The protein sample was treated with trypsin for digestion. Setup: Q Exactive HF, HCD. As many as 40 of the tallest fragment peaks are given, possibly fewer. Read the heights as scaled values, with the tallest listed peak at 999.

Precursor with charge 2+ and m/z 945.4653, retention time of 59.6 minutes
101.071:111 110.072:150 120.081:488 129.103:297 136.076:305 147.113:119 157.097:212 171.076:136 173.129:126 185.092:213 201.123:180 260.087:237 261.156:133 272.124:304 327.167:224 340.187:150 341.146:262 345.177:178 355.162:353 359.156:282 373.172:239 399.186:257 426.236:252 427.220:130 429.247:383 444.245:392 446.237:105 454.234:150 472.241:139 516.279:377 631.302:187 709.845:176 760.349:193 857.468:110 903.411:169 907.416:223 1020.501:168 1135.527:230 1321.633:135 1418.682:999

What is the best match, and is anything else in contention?
#1 VGDSLPSVDLFEDSPANK - 99%

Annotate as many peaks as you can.
y13 (1418.682), Imm-F (120.081), a5 (444.245), y4 (429.247), y5 (516.279), b3 (272.124), a2 (129.103), b4 (359.156), b4-H2O (341.146), internal-PSVD (399.186), internal-GDSL (373.172), internal-GDS (260.087), y10 (1135.527), y8 (907.416), internal-PS (185.092), b2 (157.097), y7 (760.349), y6 (631.302), internal-SL (201.123), y13^2 (709.845), y9 (1020.501), b5-H2O (454.234), b5 (472.241), y12 (1321.633), y2 (261.156), internal-SL-CO (173.129), y1 (147.113)

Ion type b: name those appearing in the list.
b2, b3, b4 and b5.

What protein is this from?
Peroxiredoxin-5 (Prx5, Q960M4), residues 37 to 54.

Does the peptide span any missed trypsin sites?
Zero missed sites.

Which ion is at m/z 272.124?
For m/z 272.124, the assignment is b3: the first 3 residues (VGD), charge 1+.